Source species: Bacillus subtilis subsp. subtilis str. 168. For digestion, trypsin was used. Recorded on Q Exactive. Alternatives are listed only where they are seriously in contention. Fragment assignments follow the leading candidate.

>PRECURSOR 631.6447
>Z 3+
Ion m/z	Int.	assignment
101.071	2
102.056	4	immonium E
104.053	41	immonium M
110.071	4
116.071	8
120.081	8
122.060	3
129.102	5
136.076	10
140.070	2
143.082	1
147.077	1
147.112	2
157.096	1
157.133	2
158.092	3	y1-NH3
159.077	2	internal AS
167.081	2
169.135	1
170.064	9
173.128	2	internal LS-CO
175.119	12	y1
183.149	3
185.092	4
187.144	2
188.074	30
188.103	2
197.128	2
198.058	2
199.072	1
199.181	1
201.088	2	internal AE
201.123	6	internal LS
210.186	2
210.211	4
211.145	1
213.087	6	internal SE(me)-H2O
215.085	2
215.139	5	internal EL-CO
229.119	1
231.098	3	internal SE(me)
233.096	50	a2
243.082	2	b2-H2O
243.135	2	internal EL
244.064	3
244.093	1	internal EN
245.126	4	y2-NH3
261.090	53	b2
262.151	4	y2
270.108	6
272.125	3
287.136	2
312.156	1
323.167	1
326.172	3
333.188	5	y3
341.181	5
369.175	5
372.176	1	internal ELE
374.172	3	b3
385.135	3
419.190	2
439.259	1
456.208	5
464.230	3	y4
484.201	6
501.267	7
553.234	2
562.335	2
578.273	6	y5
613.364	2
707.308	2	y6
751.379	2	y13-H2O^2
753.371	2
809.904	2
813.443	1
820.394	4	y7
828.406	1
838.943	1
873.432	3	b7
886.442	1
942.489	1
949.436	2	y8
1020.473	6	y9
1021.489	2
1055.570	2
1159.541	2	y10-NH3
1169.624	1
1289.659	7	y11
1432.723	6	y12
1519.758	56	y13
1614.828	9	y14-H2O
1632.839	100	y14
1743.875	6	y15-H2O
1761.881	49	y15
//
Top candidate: MELSE(me)IRAELENMASR (80%); MELSEIR(me)AELENMASR (5%)
Too few site-determining ions to place the modification firmly.
Protein: Peptide chain release factor 2 (prfB, P28367); Residues: 1-16; Protein's organism: Bacillus subtilis; Observed mass: 1891.912 Da